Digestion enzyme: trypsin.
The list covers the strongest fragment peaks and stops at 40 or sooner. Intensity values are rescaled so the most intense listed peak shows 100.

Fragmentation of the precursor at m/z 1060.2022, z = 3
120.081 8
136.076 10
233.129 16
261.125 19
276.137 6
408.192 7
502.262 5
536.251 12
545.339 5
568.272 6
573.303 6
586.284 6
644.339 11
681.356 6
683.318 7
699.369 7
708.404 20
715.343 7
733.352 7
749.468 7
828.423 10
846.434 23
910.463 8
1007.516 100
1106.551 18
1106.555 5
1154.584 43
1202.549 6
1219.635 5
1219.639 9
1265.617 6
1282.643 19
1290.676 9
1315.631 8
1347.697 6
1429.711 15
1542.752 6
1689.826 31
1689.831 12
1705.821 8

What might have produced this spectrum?
IGGQETLFPYLAGAAPYFQFPSDYGISLR, probability 0.99

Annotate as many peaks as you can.
y5 at 545.339; y6 at 708.404; y8 at 910.463; y9 at 1007.516; y10 at 1154.584; y11 at 1282.643; y12 at 1429.711; y14 at 1689.826; b6 at 586.284; b7 at 699.369; b8 at 846.434; b10 at 1106.551; b11 at 1219.635; b12 at 1290.676; b13 at 1347.697; y11-NH3 at 1265.617; b6-H2O at 568.272; b7-H2O at 681.356; b8-H2O at 828.423; int PY-CO at 233.129; int PY at 261.125; int FQ at 276.137; int FPY at 408.192; int PYLAG at 502.262; int PYFQ at 536.251; int PYLAGA at 573.303; int PYFQF at 683.318; imm(F) at 120.081; imm(Y) at 136.076